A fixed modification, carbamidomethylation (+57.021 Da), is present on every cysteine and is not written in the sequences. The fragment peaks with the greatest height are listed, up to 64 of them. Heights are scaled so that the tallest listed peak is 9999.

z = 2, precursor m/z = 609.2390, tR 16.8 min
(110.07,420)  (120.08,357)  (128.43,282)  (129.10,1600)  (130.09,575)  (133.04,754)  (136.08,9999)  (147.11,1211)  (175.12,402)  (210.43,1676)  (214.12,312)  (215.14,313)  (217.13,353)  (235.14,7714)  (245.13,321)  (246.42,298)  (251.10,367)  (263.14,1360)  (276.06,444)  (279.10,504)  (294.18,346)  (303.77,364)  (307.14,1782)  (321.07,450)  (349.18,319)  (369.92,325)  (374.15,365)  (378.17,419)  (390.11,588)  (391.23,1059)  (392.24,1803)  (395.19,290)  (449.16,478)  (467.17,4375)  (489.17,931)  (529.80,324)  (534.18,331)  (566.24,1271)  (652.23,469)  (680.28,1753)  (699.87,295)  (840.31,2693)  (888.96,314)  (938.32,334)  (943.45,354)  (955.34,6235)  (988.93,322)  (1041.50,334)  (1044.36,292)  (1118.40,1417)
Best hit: VYDCNVCCK (0.99)
Molecular formula: C48H76N14O17S3
Calculated mass: 1216.4675 Da
Mass error: -3.3 ppm
Bond coverage: 8 of 8
Measured neutral mass: 1216.463 Da
Order not shown by the fragments: none
What each peak is:
m/z 129.10: y1-H2O
m/z 130.09: y1-NH3
m/z 133.04: C(cam) immonium
m/z 136.08: Y immonium
m/z 147.11: y1
m/z 214.12: internal NV
m/z 235.14: a2
m/z 245.13: b2-H2O
m/z 251.10: internal YD-CO
m/z 263.14: b2
m/z 276.06: internal DC
m/z 279.10: internal YD
m/z 307.14: y2
m/z 321.07: internal CC
m/z 374.15: internal CNV
m/z 378.17: b3
m/z 390.11: internal DCN
m/z 449.16: y3-H2O
m/z 467.17: y3
m/z 489.17: internal DCNV
m/z 534.18: internal CNVC
m/z 566.24: y4
m/z 652.23: b5
m/z 680.28: y5
m/z 840.31: y6
m/z 938.32: y7-NH3
m/z 955.34: y7
m/z 1118.40: y8

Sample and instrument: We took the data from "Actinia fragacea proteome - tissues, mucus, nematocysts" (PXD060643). The sample is from Actinia fragacea. Enzymatic digestion was performed using trypsin. What were the spectra measured on? Q Exactive HF.